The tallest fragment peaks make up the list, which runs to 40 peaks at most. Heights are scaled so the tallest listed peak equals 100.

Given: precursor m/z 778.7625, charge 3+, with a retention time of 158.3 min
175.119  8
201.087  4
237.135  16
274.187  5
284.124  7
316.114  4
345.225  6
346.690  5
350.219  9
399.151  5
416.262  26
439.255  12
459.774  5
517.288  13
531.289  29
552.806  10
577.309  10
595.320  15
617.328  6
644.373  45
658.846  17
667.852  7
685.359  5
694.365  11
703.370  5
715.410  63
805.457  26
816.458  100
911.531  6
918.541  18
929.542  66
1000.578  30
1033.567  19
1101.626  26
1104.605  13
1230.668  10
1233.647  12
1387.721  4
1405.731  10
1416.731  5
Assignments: y1 = 175.12; y2 = 274.19; y3 = 345.23; y4 = 416.26; y5 = 531.29; y6 = 644.37; y7 = 715.41; y8 = 816.46; y9 = 929.54; y10 = 1000.58; y11 = 1101.63; y12 = 1230.67; y14 = 1416.73; b2 = 237.14; b3 = 350.22; b6 = 595.32; b7^2 = 346.69; b8 = 805.46; b9 = 918.54; b9^2 = 459.77; b10 = 1033.57; b10^2 = 517.29; b11 = 1104.61; b11^2 = 552.81; b12 = 1233.65; b12^2 = 617.33; b13^2 = 667.85; b14 = 1405.73; b14^2 = 703.37; y9-18 = 911.53; b6-18 = 577.31; b13-18^2 = 658.85; b14-18 = 1387.72; b14-18^2 = 694.37; AE internal = 201.09; DAE internal = 316.11; PLLD internal = 439.26
Candidate: VHIGSTPLLDAETALTALDAAVR, 0.99
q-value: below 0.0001
Precursor neutral mass: 2333.266 Da

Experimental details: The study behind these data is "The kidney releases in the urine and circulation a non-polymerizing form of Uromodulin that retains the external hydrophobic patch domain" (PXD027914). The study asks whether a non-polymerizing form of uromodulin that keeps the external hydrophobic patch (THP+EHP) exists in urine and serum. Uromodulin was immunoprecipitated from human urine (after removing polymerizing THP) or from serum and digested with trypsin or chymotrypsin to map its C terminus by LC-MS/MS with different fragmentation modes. Sample details: organism: Homo sapiens; method: Orbitrap Fusion Lumos, trypsin digest, EThcD. Digestion enzyme: trypsin. Peptides were fragmented with HCD.